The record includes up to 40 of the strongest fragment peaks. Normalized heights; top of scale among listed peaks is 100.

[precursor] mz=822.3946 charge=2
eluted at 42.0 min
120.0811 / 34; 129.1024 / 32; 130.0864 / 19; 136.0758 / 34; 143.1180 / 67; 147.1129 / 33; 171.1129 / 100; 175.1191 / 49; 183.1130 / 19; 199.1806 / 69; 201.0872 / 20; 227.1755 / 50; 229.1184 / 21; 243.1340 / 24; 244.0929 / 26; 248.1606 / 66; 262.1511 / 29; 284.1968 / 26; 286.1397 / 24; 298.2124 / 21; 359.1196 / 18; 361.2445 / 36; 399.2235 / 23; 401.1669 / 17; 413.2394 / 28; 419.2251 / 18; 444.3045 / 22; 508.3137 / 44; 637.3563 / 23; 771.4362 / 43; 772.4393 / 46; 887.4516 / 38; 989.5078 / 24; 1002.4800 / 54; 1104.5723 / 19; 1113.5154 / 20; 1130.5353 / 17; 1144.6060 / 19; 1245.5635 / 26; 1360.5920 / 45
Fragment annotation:
147.11 y1+ +K
248.16 y2+ +T
361.24 y3+ +L
508.31 y4+ +F
637.36 y5+ +E
887.45 y7+ +SY
1002.48 y8+ +D
1130.54 y9+ +Q
1245.56 y10+ +D
1360.59 y11+ +D
171.11 b2+ +IG
284.20 b3+ +I
399.22 b4+ +D
129.10 y1-H2O+
130.09 y1-NH3+
1113.52 y9-NH3+
143.12 a2+
229.12 int ID
244.09 int DQ
286.14 int GID
359.12 int DDQ
401.17 int GIDD
120.08 F immonium
136.08 Y immonium
What it could be:
1. IGIDDQDSYEFLTK, almost certain, 99%
PTMs: none | Mass error: +1.2 ppm | Matched intensity: 63% | Bonds covered: 11 of 13 | From protein: tRNA-dihydrouridine(20/20a) synthase (dusA, B6ELM1) | Position in protein: 147-160 | Measured neutral mass: 1642.775 Da | Order taken from the database: I1-G2, S8-Y9

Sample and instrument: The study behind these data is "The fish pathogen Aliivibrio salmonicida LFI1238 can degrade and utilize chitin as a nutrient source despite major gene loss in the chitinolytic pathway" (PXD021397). Sample origin: Aliivibrio salmonicida LFI1238. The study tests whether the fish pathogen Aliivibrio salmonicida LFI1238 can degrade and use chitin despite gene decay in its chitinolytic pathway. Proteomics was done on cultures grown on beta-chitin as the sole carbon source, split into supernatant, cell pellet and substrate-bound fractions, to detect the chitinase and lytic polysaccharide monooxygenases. The sample: strain: LFI1238; medium: minimal medium with 1% beta-chitin as sole carbon source; time: mid-exponential phase. The proteins had been digested by trypsin. Instrument = Q Exactive; fragmentation = HCD.